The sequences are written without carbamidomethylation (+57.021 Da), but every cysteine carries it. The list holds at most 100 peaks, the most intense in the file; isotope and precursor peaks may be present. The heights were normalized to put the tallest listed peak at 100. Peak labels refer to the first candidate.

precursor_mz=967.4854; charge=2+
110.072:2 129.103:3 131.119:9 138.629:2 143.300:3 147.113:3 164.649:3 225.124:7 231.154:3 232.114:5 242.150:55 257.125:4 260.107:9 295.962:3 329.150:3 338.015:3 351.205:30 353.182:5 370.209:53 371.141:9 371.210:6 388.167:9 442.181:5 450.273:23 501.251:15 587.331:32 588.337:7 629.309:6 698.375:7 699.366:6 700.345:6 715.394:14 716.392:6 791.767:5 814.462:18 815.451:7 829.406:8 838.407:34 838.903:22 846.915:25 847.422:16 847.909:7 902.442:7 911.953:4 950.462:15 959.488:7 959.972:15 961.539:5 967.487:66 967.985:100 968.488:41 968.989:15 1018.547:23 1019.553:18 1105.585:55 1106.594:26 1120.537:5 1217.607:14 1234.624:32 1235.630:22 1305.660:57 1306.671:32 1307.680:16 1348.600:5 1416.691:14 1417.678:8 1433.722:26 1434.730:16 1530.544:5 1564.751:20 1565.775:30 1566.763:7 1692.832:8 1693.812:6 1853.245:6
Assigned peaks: 147.113 y1, 351.205 y3, 450.273 y4, 587.331 y5, 715.394 y6, 814.462 y7, 961.539 y8, 1018.547 y9, 1105.585 y10, 1234.624 y11, 1305.660 y12, 1433.722 y13, 1564.751 y14, 1692.832 y15, 846.915 y15++, 242.150 b2, 370.209 b3, 501.251 b4, 629.309 b5, 700.345 b6, 129.103 y1-H2O, 698.375 y6-NH3, 1217.607 y11-NH3, 1416.691 y13-NH3, 838.407 y15-NH3++, 902.442 y16-NH3++, 225.124 b2-NH3, 353.182 b3-NH3, 1565.775 b14-H2O, 967.487 precursor++, 232.114 QM-CO internal, 257.125 QQ internal, 260.107 QM internal, 388.167 QQM internal, 110.072 Imm-H, 371.210 b3 13C, 588.337 y5 13C, 716.392 y6 13C, 838.903 y15-NH3++ 13C, 847.422 y15++ 13C, 967.985 precursor++ 13C, 968.488 precursor++ 13C2, 968.989 precursor++ 13C3, 1019.553 y9 13C, 1106.594 y10 13C, 1235.630 y11 13C, 1306.671 y12 13C, 1307.680 y12 13C2, 1434.730 y13 13C
Peptide call: LQQMQAESGFVQHVGFK
ID confidence: secure
Other possibilities: -
Explained intensity: 87%; Protein's organism: Homo sapiens

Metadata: Organism: Homo sapiens. Proteolysis: trypsin. Fragmentation | HCD.